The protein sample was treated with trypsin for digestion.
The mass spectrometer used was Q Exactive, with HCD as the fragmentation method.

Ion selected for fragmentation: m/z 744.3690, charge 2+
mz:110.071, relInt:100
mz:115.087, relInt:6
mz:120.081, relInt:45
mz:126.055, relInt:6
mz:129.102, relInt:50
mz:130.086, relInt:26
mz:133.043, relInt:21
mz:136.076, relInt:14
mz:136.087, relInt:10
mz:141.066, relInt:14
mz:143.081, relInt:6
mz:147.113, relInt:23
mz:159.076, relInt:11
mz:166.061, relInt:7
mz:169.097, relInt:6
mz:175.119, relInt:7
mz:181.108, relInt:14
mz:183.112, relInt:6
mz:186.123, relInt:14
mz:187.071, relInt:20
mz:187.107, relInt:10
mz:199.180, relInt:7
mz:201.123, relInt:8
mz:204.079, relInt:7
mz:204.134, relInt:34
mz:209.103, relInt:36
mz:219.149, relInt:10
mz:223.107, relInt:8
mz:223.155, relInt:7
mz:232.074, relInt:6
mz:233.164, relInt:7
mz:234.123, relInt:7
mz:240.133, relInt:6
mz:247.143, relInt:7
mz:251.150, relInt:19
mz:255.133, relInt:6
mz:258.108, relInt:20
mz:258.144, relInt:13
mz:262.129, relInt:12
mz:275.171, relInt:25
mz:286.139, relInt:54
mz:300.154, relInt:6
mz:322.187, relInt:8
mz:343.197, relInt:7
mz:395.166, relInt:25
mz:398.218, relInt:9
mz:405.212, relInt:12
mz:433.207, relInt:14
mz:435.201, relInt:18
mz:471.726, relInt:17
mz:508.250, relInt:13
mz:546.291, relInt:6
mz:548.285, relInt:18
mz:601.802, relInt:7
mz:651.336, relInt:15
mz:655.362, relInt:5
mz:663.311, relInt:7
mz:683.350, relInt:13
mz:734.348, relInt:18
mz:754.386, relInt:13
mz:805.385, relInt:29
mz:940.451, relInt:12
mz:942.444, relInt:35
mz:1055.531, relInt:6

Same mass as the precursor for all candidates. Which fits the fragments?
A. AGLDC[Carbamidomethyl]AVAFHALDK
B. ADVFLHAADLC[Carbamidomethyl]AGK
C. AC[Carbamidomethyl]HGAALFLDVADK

B fits best. Looking at matched b and y ions, we get 1 for A, 20 for B and 2 for C.

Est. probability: 99%
Interpreted peaks: 110.071 -> H immonium, 286.139 -> b3, 129.102 -> y1-H2O, 120.081 -> F immonium, 209.103 -> int. HA, 942.444 -> y9, 204.134 -> y2, 805.385 -> y8, 130.086 -> y1-NH3, 395.166 -> int. HAAD, 275.171 -> y3, 147.113 -> y1, 133.043 -> C(cam) immonium, 187.071 -> b2, 258.108 -> int. AAD, 251.150 -> int. LH, 435.201 -> y4, 734.348 -> y7, 548.285 -> y5, 471.726 -> y9++, 651.336 -> y12++, 186.123 -> y2-H2O, 433.207 -> b4, 181.108 -> int. HA-CO, 754.386 -> b7, 683.350 -> b6, 258.144 -> a3, 405.212 -> a4, 940.451 -> b9, 159.076 -> a2, 219.149 -> int. VF-CO, 187.107 -> y2-NH3, 398.218 -> int. FLH, 322.187 -> int. LHA, 223.155 -> int. LH-CO, 663.311 -> y6, 247.143 -> int. VF, 204.079 -> int. C[Carbamidomethyl]A-CO, 601.802 -> y11++, 1055.531 -> y10, 115.087 -> int. AA-CO, 300.154 -> int. ADL, 232.074 -> int. C[Carbamidomethyl]A, 143.081 -> int. AA, 546.291 -> b5